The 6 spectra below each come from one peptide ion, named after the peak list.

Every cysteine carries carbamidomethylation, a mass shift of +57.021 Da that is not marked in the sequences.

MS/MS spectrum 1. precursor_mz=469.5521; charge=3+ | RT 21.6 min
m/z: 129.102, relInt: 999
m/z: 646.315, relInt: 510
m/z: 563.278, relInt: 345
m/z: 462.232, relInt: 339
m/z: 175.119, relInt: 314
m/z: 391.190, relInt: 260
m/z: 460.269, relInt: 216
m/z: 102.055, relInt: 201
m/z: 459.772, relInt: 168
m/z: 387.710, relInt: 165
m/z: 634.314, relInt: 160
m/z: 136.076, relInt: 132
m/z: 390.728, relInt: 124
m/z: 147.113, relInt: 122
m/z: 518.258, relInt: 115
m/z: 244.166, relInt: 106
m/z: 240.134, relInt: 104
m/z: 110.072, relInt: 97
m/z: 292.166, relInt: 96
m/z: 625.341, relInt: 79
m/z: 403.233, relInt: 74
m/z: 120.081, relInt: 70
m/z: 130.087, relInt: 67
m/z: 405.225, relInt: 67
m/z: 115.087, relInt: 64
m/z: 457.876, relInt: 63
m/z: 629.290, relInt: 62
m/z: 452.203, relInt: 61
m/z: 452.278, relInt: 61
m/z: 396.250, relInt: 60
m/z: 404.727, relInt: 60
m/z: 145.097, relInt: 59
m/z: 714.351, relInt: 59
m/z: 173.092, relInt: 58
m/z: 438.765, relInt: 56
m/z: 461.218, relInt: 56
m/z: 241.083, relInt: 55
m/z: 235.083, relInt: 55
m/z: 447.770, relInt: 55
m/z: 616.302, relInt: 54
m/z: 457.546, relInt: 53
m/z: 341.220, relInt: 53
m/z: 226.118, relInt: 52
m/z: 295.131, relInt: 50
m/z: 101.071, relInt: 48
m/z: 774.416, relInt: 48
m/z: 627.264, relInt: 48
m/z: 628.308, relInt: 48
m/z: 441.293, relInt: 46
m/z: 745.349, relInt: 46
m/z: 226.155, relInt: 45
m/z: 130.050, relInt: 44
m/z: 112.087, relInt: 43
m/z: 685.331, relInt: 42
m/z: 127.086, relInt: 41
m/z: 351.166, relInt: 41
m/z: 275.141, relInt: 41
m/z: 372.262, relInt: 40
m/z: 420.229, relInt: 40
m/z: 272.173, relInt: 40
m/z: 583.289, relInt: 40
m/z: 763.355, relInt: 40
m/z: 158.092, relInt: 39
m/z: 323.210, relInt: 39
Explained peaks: 175.119 is y1+ +R, 391.190 is y3+ +SE, 462.232 is y4+ +A, 563.278 is y5+ +T, 634.314 is y6+ +A, 763.355 is y7+ +E, 158.092 is y1-NH3+, 616.302 is y6-H2O+, 745.349 is y7-H2O+, 240.134 is b2-NH3+, 120.081 is b2-H2O++, 627.264 is b5-NH3+, 101.071 is a1+, 102.055 is immonium E, 112.087 is immonium R-NH3
Candidate: QKEEEEATASER, probability 99%
Modifications: none
Theoretical neutral mass: 1405.6321 Da
Explained intensity: 30%
From protein: G patch domain-containing protein 4 (GPATCH4, Q5T3I0)
Organism: Homo sapiens
Measured neutral mass: 1405.634 Da

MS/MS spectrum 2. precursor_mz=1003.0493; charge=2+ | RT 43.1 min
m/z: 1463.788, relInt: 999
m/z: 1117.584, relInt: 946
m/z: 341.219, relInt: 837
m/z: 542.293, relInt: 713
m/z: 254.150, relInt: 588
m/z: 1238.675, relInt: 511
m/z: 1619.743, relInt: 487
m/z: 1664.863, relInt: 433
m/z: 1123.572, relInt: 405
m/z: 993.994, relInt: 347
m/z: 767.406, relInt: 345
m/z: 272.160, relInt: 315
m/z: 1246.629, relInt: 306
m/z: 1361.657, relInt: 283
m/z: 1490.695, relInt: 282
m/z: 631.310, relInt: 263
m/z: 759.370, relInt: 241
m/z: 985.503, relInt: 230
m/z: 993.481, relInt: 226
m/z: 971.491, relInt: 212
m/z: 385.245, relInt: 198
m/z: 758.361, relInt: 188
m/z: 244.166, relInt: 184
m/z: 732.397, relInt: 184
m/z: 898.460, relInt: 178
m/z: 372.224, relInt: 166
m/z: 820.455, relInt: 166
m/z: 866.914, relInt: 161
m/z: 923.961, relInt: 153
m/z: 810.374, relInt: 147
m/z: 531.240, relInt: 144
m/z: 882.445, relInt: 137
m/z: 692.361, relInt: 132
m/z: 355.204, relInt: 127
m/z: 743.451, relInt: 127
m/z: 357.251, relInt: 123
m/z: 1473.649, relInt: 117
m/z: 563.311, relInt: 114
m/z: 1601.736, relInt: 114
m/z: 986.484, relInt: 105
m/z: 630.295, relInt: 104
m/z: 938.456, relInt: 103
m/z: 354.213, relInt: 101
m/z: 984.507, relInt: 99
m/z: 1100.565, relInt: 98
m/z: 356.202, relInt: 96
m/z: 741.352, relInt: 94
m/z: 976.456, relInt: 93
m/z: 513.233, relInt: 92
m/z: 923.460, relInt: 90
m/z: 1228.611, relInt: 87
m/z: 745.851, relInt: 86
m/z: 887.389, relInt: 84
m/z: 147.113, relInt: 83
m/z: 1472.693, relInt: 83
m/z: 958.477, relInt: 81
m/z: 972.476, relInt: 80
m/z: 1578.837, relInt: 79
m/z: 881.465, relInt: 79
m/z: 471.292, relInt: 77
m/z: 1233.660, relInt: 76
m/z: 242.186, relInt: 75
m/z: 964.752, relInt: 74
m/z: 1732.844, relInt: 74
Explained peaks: 147.113 is y1+ +K, 244.166 is y2+ +P, 341.219 is y3+ +P, 1238.675 is y11+, 1463.788 is y14+ +PGA, 732.397 is y14++, 882.445 is y17++ +GQD, 242.186 is b2+ +LK, 542.293 is b5+ +GQD, 767.406 is b8+ +PGA, 1233.660 is b12+, 1664.863 is b16+, 881.465 is b17++ +P
Candidate: LKGQDPGAPQLQSESKPPK, probability 90%
Modifications: none
Theoretical neutral mass: 2004.0640 Da
Explained intensity: 33%
From protein: G patch domain-containing protein 4 (GPATCH4, Q5T3I0)
Organism: Homo sapiens
Measured neutral mass: 2004.084 Da

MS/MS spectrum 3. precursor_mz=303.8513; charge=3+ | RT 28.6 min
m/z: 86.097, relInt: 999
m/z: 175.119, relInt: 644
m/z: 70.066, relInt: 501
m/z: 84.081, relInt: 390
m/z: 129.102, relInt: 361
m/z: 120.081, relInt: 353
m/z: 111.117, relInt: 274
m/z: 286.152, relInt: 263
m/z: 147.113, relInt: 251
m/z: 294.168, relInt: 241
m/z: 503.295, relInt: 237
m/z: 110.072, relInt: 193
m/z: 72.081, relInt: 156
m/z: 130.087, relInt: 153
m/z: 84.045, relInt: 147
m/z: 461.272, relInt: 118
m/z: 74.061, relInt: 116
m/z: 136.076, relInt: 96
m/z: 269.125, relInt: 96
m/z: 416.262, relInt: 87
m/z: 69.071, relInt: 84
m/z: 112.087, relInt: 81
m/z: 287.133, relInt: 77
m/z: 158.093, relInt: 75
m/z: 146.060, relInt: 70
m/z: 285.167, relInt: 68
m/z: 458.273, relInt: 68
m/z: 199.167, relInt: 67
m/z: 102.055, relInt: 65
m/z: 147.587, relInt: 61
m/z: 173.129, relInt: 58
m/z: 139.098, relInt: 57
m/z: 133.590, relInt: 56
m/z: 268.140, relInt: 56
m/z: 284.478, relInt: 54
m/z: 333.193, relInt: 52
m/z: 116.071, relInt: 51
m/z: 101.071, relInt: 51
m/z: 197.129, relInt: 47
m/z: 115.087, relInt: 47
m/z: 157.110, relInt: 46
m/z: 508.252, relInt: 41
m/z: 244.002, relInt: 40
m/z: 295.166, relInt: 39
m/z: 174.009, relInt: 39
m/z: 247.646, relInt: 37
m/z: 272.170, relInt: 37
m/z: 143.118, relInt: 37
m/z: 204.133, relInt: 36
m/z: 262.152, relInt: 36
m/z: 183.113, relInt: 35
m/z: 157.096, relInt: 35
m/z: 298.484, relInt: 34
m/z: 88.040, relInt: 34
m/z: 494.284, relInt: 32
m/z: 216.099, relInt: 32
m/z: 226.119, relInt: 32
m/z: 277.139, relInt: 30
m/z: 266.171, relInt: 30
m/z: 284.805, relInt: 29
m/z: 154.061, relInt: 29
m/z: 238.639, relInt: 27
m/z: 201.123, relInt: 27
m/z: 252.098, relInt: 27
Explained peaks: 175.119 is y1+ +R, 416.262 is y3+ +IQ, 503.295 is y4+ +S, 294.168 is b2+ +RH, 147.587 is b2++, 494.284 is b4+ +IS, 247.646 is b4++, 157.110 is y1-H2O+, 158.093 is y1-NH3+, 285.167 is y2-H2O+, 286.152 is y2-NH3+, 277.139 is b2-NH3+, 238.639 is b4-H2O++, 266.171 is a2+, 84.045 is immonium Q-NH3, 86.097 is immonium L/I, 101.071 is immonium Q, 110.072 is immonium H, 112.087 is immonium R-NH3
Candidate: RHISIQR, probability 90%
Modifications: none
Theoretical neutral mass: 908.5304 Da
Explained intensity: 43%
From protein: tRNA (guanine(27)-N(2))-dimethyltransferase (TRMT1L, Q7Z2T5)
Organism: Homo sapiens
Measured neutral mass: 908.532 Da

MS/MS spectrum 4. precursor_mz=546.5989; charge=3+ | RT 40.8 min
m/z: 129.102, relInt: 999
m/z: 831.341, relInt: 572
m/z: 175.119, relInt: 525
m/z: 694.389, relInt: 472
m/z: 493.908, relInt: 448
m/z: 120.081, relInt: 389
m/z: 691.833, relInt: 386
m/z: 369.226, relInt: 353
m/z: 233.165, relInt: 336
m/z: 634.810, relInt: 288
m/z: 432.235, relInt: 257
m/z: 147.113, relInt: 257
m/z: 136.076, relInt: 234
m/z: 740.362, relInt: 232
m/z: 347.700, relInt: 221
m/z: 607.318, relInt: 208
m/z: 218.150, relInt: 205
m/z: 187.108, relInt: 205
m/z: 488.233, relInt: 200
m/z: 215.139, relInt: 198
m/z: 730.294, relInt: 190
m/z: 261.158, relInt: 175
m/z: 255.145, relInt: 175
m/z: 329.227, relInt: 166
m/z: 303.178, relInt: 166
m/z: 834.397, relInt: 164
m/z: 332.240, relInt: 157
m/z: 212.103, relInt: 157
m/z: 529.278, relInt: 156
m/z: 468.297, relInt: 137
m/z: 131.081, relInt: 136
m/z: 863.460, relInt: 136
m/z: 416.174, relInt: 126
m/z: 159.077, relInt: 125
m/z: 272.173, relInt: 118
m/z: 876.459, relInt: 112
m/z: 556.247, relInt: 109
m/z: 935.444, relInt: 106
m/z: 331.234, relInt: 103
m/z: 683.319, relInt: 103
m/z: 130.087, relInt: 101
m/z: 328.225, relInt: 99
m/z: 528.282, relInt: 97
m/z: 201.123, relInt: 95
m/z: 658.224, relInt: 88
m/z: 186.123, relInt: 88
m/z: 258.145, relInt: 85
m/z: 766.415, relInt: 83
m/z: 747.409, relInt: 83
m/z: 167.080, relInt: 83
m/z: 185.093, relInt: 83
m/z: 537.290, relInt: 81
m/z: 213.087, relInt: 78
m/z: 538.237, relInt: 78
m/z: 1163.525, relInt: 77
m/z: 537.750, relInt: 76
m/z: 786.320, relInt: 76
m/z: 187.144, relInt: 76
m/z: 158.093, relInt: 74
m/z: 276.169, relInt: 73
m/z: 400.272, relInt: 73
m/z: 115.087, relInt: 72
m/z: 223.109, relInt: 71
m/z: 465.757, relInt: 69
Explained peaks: 175.119 is y1+ +R, 272.173 is y2+ +P, 369.226 is y3+ +P, 468.297 is y4+ +V, 694.389 is y6+ +PE, 347.700 is y6++, 634.810 is y11++, 691.833 is y12++ +N, 740.362 is y13++ +P, 493.908 is y13+++, 159.077 is b2+ +AS, 158.093 is y1-NH3+, 255.145 is y2-NH3+, 683.319 is y12-NH3++, 131.081 is a2+
Candidate: ASPNSDEDKPEVPPR, probability 99%
Modifications: none
Theoretical neutral mass: 1636.7693 Da
Explained intensity: 32%
From protein: ERBB receptor feedback inhibitor 1 (ERRFI1, Q9UJM3)
Organism: Homo sapiens
Measured neutral mass: 1636.775 Da

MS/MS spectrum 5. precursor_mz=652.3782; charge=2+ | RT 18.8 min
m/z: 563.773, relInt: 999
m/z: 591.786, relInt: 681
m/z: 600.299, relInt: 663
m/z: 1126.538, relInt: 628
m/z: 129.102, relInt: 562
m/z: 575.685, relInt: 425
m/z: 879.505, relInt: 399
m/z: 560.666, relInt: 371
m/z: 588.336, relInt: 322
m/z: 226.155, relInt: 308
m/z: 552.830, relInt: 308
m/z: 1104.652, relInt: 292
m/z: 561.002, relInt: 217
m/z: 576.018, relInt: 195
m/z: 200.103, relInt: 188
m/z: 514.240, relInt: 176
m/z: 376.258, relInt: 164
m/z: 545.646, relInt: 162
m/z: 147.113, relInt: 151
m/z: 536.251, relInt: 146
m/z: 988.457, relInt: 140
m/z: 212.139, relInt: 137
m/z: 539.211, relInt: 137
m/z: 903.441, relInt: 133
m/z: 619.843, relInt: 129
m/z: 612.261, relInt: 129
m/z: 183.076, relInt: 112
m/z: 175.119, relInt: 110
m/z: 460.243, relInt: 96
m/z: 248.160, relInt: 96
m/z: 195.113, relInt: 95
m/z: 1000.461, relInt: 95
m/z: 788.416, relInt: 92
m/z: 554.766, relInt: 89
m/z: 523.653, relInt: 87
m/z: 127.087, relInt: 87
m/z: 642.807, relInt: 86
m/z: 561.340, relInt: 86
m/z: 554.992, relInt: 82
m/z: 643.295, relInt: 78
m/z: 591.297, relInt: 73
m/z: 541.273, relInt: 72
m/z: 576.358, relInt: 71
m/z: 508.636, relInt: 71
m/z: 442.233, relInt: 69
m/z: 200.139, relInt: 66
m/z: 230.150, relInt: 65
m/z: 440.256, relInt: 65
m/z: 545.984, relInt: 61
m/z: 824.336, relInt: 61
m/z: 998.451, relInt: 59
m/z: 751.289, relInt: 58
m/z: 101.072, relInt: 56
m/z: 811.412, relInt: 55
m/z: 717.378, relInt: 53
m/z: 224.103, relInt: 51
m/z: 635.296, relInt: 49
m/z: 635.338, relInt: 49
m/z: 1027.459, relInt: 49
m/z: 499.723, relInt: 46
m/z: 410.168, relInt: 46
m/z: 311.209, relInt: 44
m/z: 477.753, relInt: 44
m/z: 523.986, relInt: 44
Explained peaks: 147.113 is y1+ +K, 541.273 is y4+ +HEQ, 879.505 is y7+ +PLK, 440.256 is y7++, 1104.652 is y9+ +PK, 552.830 is y9++, 200.103 is b2+ +AQ, 129.102 is y1-H2O+, 183.076 is b2-NH3+, 101.072 is immonium Q
Candidate: AQPKPLKHEQK, probability 90%
Modifications: none
Theoretical neutral mass: 1302.7408 Da
Explained intensity: 20%
From protein: FMR1-interacting protein NUFIP2 (NUFIP2, Q7Z417)
Organism: Homo sapiens
Measured neutral mass: 1302.742 Da

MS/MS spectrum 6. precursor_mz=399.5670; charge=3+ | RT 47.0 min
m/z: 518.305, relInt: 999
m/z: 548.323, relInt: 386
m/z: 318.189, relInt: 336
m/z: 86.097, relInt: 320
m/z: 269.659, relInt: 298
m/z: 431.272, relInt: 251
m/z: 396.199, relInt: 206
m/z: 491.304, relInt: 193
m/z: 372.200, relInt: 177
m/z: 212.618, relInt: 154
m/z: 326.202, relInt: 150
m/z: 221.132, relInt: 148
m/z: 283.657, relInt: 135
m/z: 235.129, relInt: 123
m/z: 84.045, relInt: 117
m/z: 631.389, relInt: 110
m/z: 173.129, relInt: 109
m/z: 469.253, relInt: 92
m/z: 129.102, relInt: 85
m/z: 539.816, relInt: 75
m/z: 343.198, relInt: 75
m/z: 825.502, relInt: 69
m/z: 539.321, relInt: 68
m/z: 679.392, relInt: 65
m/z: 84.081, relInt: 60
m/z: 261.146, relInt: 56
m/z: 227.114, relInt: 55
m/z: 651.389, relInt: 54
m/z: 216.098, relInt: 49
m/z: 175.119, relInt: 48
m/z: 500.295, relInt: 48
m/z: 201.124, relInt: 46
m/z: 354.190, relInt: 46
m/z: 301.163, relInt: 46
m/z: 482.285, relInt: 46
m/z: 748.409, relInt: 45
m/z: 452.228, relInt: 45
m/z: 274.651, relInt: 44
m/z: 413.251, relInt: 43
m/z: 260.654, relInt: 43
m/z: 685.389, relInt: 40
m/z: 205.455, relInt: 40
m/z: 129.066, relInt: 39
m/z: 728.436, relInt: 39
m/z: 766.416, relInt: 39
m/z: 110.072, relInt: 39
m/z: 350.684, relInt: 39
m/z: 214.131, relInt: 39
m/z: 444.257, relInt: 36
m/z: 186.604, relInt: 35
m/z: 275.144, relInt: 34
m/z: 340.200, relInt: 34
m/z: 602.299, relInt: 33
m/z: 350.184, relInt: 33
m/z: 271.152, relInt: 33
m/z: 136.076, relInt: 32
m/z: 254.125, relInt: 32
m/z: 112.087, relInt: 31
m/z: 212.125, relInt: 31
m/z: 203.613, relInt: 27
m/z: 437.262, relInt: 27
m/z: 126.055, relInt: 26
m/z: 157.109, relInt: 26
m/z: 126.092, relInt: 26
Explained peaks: 631.389 is y5+, 728.436 is y6+ +P, 825.502 is y7+ +P, 413.251 is y7++, 372.200 is b3+ +RSQ, 186.604 is b3++, 469.253 is b4+ +P, 235.129 is b4++, 283.657 is b5++ +P, 129.102 is y1-H2O+, 227.114 is b2-NH3+, 354.190 is b3-H2O+, 452.228 is b4-NH3+, 274.651 is b5-H2O++, 275.144 is b5-NH3++, 679.392 is int PPRNIT, 84.045 is immonium Q-NH3, 84.081 is immonium K-NH3, 86.097 is immonium L/I, 112.087 is immonium R-NH3
Candidate: RSQPPRNITK, probability 90%
Modifications: none
Theoretical neutral mass: 1195.6786 Da
Explained intensity: 27%
From protein: Uncharacterized protein C19orf18 (C19orf18, Q8NEA5)
Organism: Homo sapiens
Measured neutral mass: 1195.679 Da

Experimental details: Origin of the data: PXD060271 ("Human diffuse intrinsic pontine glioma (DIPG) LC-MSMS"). The biological source of the sample is Homo sapiens. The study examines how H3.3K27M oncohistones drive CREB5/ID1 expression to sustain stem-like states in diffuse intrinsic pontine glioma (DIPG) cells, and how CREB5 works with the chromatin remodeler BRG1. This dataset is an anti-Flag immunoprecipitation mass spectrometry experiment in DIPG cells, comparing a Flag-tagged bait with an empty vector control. Proteins were cut into peptides with trypsin. The measurements used Q Exactive HF as the mass spectrometer and HCD for fragmentation.